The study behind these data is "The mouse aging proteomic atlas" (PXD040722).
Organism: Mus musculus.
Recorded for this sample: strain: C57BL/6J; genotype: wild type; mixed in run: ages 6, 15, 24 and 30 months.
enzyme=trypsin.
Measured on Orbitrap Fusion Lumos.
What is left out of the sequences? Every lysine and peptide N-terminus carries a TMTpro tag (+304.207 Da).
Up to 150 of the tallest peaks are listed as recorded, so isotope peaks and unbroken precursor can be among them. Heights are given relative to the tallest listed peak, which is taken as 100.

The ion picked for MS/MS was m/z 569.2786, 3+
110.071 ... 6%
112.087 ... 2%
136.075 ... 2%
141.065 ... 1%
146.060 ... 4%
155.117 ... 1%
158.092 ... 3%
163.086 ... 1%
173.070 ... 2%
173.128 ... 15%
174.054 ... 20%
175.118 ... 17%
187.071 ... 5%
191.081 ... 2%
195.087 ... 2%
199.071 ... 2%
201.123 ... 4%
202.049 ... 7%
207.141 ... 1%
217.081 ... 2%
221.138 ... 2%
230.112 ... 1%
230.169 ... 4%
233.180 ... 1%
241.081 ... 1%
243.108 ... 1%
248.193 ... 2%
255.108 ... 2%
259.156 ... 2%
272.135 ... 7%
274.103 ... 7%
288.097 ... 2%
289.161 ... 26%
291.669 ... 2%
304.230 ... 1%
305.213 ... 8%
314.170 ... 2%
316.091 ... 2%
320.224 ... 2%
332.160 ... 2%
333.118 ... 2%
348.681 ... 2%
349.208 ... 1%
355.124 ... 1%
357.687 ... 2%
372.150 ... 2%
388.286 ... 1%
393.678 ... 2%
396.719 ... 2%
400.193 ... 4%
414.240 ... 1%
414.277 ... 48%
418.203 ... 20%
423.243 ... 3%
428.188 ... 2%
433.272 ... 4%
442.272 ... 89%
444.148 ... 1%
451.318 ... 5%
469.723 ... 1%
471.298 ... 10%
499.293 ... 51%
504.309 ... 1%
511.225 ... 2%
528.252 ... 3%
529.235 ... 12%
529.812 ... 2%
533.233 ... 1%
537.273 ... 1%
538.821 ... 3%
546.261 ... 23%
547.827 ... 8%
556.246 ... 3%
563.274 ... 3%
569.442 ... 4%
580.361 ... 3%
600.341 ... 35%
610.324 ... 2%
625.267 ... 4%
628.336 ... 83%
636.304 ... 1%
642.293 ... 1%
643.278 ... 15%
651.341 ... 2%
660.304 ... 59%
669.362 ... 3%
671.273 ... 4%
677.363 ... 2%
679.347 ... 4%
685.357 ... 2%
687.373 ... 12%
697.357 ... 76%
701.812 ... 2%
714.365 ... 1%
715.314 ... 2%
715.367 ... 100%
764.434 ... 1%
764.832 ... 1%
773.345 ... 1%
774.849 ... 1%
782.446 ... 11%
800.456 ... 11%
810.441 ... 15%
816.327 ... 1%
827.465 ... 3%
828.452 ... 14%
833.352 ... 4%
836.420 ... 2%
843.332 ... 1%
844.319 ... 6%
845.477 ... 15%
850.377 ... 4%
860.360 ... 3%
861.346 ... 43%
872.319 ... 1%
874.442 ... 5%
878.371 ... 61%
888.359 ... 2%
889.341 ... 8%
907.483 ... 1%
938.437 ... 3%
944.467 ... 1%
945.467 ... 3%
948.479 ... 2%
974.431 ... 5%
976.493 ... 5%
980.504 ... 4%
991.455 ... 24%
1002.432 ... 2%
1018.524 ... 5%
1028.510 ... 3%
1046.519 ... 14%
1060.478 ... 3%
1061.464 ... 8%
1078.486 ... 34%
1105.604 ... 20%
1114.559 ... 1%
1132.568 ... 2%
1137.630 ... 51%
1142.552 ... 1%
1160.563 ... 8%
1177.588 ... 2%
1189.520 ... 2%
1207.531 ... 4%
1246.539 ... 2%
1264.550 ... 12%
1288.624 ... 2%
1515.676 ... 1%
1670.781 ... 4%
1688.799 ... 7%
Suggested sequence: HGESLW[Dioxidation]NQENR
Reliability: 90%
Alternatives: none
PTMs: dioxidation on W6
Molecular formula: C65[13C]7H109N21[15N]2O25
Calculated mass: 1704.8141 Da
Precursor error: -0.0 ppm
Intensity explained: 76%
Bond coverage: 10 of 10
Source protein: Phosphoglycerate mutase 2 (Pgam2, O70250)
Residues: 11-21
Organism: Mus musculus
Neutral mass: 1704.814 Da
Order not fixed by the main ion series: none
Annotated peaks: 175.118: y1 +R | 289.161: y2 +N | 418.203: y3 +E | 546.261: y4 +Q | 660.304: y5 +N | 878.371: y6 +W[Dioxidation] | 991.455: y7 +L | 1078.486: y8 +S | 1207.531: y9 +E | 1264.550: y10 +G | 442.272: b1 +H | 499.293: b2 +G | 628.336: b3 +E | 715.367: b4 +S | 828.452: b5 +L | 1046.519: b6 +W[Dioxidation] | 1160.563: b7 +N | 1288.624: b8 +Q | 158.092: y1-NH3 | 272.135: y2-NH3 | 400.193: y3-H2O | 528.252: y4-H2O | 529.235: y4-NH3 | 642.293: y5-H2O | 643.278: y5-NH3 | 860.360: y6-H2O | 861.346: y6-NH3 | 974.431: y7-NH3 | 1060.478: y8-H2O | 1061.464: y8-NH3 | 1189.520: y9-H2O | 1246.539: y10-H2O | 610.324: b3-H2O | 697.357: b4-H2O | 810.441: b5-H2O | 1028.510: b6-H2O | 1142.552: b7-H2O | 636.304: b8-NH3++ | 414.277: a1 | 471.298: a2 | 600.341: a3 | 687.373: a4 | 800.456: a5 | 1018.524: a6 | 1132.568: a7 | 563.274: precursor-H2O+++ | 173.128: internal-SL-CO | 187.071: internal-GE | 199.071: internal-ES-H2O | 201.123: internal-SL | 217.081: internal-ES | 243.108: internal-NQ | 274.103: internal-GES | 332.160: internal-LW[Dioxidation] | 333.118: internal-W[Dioxidation]N | 372.150: internal-NQE | 533.233: internal-SLW[Dioxidation]N | 110.071: immonium H | 112.087: immonium R-NH3 | 305.213: whole tag